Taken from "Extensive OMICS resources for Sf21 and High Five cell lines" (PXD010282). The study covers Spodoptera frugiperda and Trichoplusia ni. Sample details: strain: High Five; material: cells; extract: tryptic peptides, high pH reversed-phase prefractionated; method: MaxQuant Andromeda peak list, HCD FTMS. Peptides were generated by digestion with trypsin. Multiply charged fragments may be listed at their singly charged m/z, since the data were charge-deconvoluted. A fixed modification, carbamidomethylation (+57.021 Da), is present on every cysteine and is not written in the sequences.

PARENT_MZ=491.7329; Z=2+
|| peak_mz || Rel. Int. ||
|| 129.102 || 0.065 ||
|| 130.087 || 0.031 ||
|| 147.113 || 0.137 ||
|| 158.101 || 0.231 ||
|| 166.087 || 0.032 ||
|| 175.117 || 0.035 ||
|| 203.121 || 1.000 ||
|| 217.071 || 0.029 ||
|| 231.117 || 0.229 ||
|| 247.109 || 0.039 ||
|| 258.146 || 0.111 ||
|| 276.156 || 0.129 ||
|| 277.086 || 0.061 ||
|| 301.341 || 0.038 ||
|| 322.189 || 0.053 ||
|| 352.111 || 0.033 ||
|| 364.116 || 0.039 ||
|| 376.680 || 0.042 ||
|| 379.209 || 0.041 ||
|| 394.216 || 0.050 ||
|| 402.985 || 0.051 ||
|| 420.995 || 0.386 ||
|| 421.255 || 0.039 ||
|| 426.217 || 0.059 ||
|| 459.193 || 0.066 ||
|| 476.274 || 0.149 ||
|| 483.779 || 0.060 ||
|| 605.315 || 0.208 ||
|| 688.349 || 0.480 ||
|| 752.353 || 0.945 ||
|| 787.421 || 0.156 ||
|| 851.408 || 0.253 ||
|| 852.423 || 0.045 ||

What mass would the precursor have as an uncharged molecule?
First m/z − 1.00728, then × 2: 981.451 Da.

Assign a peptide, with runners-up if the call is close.
MVM[Oxidation]ESIEK
Posterior probability: 0.99
Alternatives: -

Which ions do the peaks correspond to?
129.10 = y1-18; 130.09 = y1-17; 147.11 = y1; 203.12 = a2; 231.12 = b2; 258.15 = y2-18; 276.16 = y2; 277.09 = int. M[Oxidation]E; 364.12 = int. M[Oxidation]ES; 376.68 = y6(2+); 394.22 = y7-64(2+); 426.22 = y7(2+); 476.27 = y4; 605.32 = y5; 688.35 = y6-64; 752.35 = y6; 787.42 = y7-64

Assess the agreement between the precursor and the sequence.
The m/z should be 491.7328 in theory, so the error is +0.1 ppm.

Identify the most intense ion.
The ion a2 gives the peak at m/z 203.121; it corresponds to the first 2 residues (MV), charge 1+, minus CO.